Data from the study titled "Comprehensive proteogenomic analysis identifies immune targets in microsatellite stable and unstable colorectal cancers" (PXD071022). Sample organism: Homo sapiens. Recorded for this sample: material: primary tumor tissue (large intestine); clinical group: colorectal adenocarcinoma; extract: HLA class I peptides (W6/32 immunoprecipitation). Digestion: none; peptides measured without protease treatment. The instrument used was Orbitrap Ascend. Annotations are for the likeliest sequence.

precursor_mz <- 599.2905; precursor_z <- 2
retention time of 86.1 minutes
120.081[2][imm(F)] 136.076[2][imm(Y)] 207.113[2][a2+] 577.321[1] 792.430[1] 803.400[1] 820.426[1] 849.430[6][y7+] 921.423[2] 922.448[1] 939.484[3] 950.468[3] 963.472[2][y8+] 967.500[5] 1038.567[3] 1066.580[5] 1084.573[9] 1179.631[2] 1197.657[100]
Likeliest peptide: AYNPMARDLF, 60%
Neutral mass: 1196.566 Da